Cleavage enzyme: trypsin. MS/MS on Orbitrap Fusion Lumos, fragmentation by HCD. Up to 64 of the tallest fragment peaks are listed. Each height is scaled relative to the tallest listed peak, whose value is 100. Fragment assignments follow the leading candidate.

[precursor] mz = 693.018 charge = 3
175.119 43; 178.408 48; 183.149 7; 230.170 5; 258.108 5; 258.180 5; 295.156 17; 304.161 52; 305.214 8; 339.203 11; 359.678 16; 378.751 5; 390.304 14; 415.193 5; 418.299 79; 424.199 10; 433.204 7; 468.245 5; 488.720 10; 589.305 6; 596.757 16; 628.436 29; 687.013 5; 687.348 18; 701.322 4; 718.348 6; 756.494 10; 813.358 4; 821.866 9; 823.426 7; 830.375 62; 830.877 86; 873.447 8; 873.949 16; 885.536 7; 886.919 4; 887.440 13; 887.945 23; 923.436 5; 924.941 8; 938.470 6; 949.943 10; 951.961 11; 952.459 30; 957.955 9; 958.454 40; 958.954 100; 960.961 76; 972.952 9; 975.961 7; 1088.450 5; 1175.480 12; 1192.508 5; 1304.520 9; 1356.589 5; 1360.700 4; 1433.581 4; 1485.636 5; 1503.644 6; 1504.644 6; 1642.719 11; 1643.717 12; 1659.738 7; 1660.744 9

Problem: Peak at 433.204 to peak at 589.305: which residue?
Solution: The gap comes to 156.101. The residue that fits is arginine (R), residue mass 156.101.

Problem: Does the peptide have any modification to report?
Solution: Yes, it carries a TMTpro tag on the N-terminus.

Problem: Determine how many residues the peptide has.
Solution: The peptide is 14 residues long.

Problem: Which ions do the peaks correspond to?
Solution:
175.119	y1 +R
304.161	y2 +E
433.204	y3 +E
589.305	y4 +R
295.156	y4++
718.348	y5 +E
359.678	y5++
424.199	y6++ +E
488.720	y7++ +E
1192.508	y9 +SE
596.757	y9++
1659.738	y13
830.375	y13++
418.299	b1 +[+304.2071]-L
628.436	b3 +PL
756.494	b4 +Q
885.536	b5 +E
887.440	b12++
951.961	b13++ +E
415.193	y3-H2O
701.322	y5-NH3
1088.450	y8-NH3
1175.480	y9-NH3
1304.520	y10-NH3
1642.719	y13-NH3
821.866	y13-NH3++
390.304	a1
687.013	precursor-H2O+++
687.348	precursor-NH3+++
258.108	QE internal
339.203	PLQ internal
468.245	PLQE internal
305.214	intact tag
830.877	y13++ M+1
887.945	b12++ M+1
1643.717	y13-NH3 M+1
1660.744	y13 M+1

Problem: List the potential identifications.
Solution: [+304.2071]-LPLQESEEEEREER
Probability correct: 99%

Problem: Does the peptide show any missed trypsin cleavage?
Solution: The count is 1, after R11.

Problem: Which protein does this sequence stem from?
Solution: Nuclear autoantigen Sp-100 (SP100, P23497), residues 152 to 165.